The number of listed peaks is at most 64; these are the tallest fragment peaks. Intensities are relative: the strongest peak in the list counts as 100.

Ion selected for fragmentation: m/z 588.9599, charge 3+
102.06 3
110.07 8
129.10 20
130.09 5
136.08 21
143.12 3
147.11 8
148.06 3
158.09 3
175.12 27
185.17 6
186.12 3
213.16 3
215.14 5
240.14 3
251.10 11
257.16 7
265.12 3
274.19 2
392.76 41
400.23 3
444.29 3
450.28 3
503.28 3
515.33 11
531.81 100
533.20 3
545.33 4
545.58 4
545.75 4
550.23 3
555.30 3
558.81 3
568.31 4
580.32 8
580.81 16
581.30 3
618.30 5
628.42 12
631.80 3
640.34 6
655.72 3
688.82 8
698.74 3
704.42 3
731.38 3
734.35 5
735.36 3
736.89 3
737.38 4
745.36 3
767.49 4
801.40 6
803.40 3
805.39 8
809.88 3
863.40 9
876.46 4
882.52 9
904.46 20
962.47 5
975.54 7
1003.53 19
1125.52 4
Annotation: 147.11 (y1 +K), 503.28 (y4 +NIE), 640.34 (y5 +H), 803.40 (y6 +Y), 736.89 (y12^2), 801.40 (y13^2 +E), 734.35 (b6), 863.40 (b7 +E), 962.47 (b8 +V), 1125.52 (b9 +Y), 631.80 (b10^2 +H), 688.82 (b11^2 +N), 745.36 (b12^2 +I), 809.88 (b13^2 +E), 129.10 (y1-H2O), 130.09 (y1-NH3), 265.12 (a2), 102.06 (imm(E)), 110.07 (imm(H)), 136.08 (imm(Y))
Best match: YEDRLGEVYHNIEK - 99%
Monoisotopic mass: 1763.8479 Da
Mass error: +5.7 ppm
Explained intensity: 25%
Cleavages seen: 10 of 13

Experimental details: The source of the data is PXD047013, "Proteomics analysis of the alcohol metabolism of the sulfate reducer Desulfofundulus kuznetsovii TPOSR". The material is from Desulfofundulus sp. TPOSR. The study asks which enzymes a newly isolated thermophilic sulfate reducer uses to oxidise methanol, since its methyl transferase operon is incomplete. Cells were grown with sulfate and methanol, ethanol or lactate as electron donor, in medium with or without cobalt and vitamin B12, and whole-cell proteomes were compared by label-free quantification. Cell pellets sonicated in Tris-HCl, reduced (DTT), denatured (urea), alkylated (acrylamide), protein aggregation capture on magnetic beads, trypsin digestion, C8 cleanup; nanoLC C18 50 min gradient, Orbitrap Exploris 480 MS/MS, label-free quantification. Sample details: strain: TPOSR (DSM 110707); genome: GCF_011393055.1; material: cells; treatment: lactate (20 mM) as electron donor; time: mid-exponential phase. The proteins underwent trypsin digestion. Instrument: Orbitrap Exploris 480 (fragmentation by HCD).